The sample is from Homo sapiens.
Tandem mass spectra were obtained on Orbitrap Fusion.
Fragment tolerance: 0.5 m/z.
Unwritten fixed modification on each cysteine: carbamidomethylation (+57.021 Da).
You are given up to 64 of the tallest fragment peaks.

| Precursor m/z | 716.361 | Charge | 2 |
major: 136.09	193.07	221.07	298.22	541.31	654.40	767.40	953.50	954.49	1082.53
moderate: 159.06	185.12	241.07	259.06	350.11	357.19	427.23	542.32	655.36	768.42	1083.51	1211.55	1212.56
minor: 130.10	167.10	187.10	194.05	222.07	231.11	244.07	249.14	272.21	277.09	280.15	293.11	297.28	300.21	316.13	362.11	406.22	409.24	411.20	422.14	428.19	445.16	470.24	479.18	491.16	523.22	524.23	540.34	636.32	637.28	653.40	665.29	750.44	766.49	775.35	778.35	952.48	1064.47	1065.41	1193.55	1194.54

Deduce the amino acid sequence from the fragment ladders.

Precursor record: m/z 716.361 | charge 2+ | neutral mass 1430.707 Da.

Beginning at water plus a proton (19.018), read the y ions from the C-terminus:
y? 185.12: +166.10 = an open gap
y? 298.22: +113.10 = L/I
y? 427.23: +129.01 = E
y? 541.31: +114.08 = N
y? 654.40: +113.09 = L/I
y? 767.40: +113.00 = L/I
y? 953.50: +186.10 = W
y? 1082.53: +129.03 = E
y? 1211.55: +129.02 = E
Delta mass, final y ion to intact peptide (MH+): 220.16 = possibly G + Y

In the b series, reading runs from the N-terminus and begins at a proton (1.007):
b2 221.07: +220.06 = possibly G + Y
b3 350.11: +129.04 = E
b4 479.18: +129.07 = E
b5 665.29: +186.11 = W
b6 778.35: +113.06 = L/I

Sequence with mass gaps: (220.06 Da)EEWLLNEL(166.10 Da). Each L may be isoleucine.

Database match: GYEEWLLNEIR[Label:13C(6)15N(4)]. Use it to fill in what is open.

The gap of 220.06 is GY, calculated 220.085.
The gap of 166.10 is R[Label:13C(6)15N(4)], calculated 166.109.
Calculated mass 1430.707 Da; observed 1430.707 Da.

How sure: 0.99
Interpreted peaks: 136.09 imm. Y, 159.06 imm. W, 167.10 y1-H2O, 185.12 y1, 193.07 a2, 221.07 b2, 280.15 y2-H2O, 298.22 y2, 350.11 b3, 409.24 y3-H2O, 427.23 y3, 428.19 y3 isotope, 479.18 b4, 523.22 y4-H2O, 524.23 y4-NH3, 541.31 y4, 542.32 y4 isotope, 636.32 y5-H2O, 654.40 y5, 655.36 y5 isotope, 665.29 b5, 750.44 y6-NH3, 767.40 y6, 768.42 y6 isotope, 778.35 b6, 953.50 y7, 954.49 y7 isotope, 1064.47 y8-H2O, 1065.41 y8-H2O isotope, 1082.53 y8, 1083.51 y8 isotope, 1193.55 y9-H2O, 1211.55 y9, 1212.56 y9 isotope